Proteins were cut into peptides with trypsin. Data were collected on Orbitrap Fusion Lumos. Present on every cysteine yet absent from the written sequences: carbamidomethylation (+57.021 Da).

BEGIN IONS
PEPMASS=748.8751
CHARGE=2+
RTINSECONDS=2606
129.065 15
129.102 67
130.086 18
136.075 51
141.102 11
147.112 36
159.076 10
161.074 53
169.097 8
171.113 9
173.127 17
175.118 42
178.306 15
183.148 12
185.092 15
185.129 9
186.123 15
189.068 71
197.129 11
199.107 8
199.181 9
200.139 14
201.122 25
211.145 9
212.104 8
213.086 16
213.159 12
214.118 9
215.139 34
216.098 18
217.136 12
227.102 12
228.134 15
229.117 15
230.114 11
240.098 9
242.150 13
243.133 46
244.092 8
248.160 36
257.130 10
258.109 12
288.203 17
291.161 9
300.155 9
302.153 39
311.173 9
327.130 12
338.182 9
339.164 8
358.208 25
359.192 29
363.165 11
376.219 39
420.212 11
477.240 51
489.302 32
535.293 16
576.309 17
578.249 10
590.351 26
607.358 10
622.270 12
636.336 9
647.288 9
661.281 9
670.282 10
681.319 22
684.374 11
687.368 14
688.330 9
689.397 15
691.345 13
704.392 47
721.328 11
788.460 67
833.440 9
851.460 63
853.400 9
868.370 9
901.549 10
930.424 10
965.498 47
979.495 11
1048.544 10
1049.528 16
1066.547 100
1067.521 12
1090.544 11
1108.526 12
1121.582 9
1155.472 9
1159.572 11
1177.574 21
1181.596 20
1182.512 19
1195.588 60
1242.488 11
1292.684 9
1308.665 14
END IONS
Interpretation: GMLETNFNTLQTK (very high, 99%)
Molecular formula: C64H105N17O22S
Mass error: +1.0 ppm
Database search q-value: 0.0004
Precursor neutral mass: 1495.736 Da
Order not fixed by the main ion series: G1-M2
Fragment ions: 129.102 y1-18, 130.086 y1-17, 147.112 y1, 161.074 a2, 189.068 b2, 197.129 int TL-18, 212.104 int QT-18, 215.139 int TL, 216.098 int TN, 230.114 int QT, 242.150 int LQ, 243.133 int LE, 248.160 y2, 302.153 b3, 358.208 y3-18, 359.192 y3-17, 363.165 int TNF, 376.219 y3, 489.302 y4, 590.351 y5, 687.368 y6-17, 704.392 y6, 833.440 y7-18, 851.460 y7, 965.498 y8, 1048.544 y9-18, 1049.528 y9-17, 1066.547 y9, 1177.574 y10-18, 1195.588 y10, 1308.665 y11